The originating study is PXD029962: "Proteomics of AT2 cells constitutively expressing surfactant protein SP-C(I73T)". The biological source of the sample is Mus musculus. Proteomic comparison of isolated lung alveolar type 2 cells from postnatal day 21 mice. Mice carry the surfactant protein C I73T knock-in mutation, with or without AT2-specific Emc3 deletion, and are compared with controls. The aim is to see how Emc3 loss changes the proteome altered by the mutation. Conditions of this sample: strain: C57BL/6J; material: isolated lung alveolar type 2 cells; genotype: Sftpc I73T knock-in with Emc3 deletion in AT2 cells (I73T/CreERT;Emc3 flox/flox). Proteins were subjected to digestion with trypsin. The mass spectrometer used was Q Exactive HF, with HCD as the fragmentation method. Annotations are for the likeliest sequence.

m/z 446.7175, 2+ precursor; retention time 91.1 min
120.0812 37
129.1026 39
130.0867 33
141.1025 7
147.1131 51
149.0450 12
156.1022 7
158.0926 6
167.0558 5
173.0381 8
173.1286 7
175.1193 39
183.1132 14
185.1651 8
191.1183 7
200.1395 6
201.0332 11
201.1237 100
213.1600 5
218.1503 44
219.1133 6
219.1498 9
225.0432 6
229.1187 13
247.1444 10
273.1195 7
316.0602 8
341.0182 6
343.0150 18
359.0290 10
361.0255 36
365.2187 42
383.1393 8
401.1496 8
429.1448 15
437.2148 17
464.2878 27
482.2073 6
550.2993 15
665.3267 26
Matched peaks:
m/z 147.1131: y(1) +K
m/z 218.1503: y(2) +A
m/z 365.2187: y(3) +F
m/z 464.2878: y(4) +V
m/z 201.0332: b(2) +C(pyrocam)G
m/z 316.0602: b(3) +D
m/z 429.1448: b(4) +L
m/z 129.1026: y(1)-18
m/z 130.0867: y(1)-17
m/z 200.1395: y(2)-18
m/z 201.1237: y(2)-17
m/z 173.0381: a(2)
m/z 401.1496: a(4)
m/z 185.1651: internal LV-28
m/z 191.1183: internal FA-28
m/z 213.1600: internal LV
m/z 219.1133: internal FA
m/z 219.1498: internal VF-28
m/z 229.1187: internal DL
m/z 247.1444: internal VF
m/z 120.0812: Imm-F
Candidate peptides: {"C(pyrocam)GDLVFAK": "75%", "something else": "25%"}
Measured neutral mass: 891.420 Da